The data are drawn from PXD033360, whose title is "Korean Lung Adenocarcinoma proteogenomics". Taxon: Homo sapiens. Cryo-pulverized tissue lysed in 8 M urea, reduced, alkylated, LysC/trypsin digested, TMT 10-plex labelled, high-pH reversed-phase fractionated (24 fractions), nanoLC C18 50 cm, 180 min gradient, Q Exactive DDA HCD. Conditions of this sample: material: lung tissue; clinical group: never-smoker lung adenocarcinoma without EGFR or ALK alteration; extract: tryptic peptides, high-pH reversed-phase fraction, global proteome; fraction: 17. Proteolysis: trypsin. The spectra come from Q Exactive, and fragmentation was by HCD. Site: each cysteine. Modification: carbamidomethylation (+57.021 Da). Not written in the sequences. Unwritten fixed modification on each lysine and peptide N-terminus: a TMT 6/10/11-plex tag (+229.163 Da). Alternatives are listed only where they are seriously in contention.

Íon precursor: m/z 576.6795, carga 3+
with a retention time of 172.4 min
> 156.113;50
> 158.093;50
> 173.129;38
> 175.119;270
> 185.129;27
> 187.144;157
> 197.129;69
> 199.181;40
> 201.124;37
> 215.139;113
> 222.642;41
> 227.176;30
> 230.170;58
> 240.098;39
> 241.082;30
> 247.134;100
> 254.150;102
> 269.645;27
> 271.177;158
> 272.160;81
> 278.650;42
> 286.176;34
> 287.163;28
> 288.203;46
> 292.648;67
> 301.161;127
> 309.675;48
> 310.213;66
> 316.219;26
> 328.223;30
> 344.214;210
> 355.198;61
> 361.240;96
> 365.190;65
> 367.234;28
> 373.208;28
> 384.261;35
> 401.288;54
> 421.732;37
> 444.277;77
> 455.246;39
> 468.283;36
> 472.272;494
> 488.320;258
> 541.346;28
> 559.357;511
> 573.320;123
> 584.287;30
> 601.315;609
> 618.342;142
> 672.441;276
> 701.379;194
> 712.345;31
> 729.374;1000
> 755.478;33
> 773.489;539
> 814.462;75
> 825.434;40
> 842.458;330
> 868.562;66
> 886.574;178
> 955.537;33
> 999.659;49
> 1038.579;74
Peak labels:
| m/z | ion |
|---|---|
| 158.093 | y1-NH3 |
| 173.129 | internal SI-CO |
| 175.119 | y1 |
| 185.129 | internal LA |
| 187.144 | internal LT-CO |
| 197.129 | internal LT-H2O |
| 199.181 | internal LL-CO |
| 201.124 | internal SI |
| 215.139 | internal LT |
| 227.176 | internal LL |
| 230.170 | whole tag |
| 254.150 | internal LAS-H2O |
| 271.177 | y2-NH3 |
| 272.160 | internal LAS |
| 286.176 | internal TLA |
| 288.203 | y2 |
| 310.213 | internal LLT-H2O |
| 316.219 | a1 |
| 328.223 | internal LLT |
| 344.214 | b1 |
| 373.208 | internal TLAS |
| 384.261 | y3-NH3 |
| 401.288 | y3 |
| 444.277 | a2 |
| 455.246 | b2-NH3 |
| 472.272 | b2 |
| 488.320 | y4 |
| 541.346 | y5-H2O |
| 559.357 | y5 |
| 573.320 | a3 |
| 584.287 | b3-NH3 |
| 601.315 | b3 |
| 672.441 | y6 |
| 701.379 | a4 |
| 712.345 | b4-NH3 |
| 729.374 | b4 |
| 755.478 | y7-H2O |
| 773.489 | y7 |
| 814.462 | a5 |
| 825.434 | b5-NH3 |
| 842.458 | b5 |
| 868.562 | y8-H2O |
| 886.574 | y8 |
| 955.537 | b6 |
| 999.659 | y9 |
| 1038.579 | b7-H2O |
Interpretation: NQEQLLTLASILR
Estimated probability: 99%
Modifications: only the fixed ones | Monoisotopic mass: 1727.0144 Da | Precursor error: +1.3 ppm | Share of listed intensity explained: 87% | Species: Homo sapiens | Order not fixed by the main ion series: none